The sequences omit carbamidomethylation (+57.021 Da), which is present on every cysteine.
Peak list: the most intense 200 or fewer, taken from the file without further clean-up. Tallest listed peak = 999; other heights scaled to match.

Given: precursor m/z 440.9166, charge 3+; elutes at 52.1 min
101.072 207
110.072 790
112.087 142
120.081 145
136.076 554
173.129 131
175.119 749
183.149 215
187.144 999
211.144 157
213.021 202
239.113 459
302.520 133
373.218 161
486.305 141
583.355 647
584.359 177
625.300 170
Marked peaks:
ion	m/z
y1	175.119
y3	373.218
y4	486.305
y5	583.355
b2	239.113
b6	625.300
internal-IP-28	183.149
internal-IP	211.144
immonium H	110.072
immonium R-17	112.087
y5 isotope	584.359
Putative peptide: HTGLTDIPLTPR [0.90]
Error: +6.2 ppm
Matched intensity: 62%
Cleavages seen: 6 of 11

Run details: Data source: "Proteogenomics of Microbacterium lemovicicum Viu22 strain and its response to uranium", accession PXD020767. In terms of species, the sample is from Microbacterium sp. LEw-1055. Experimental condition: strain: Viu22. Proteolysis: trypsin. Measured on Q Exactive HF.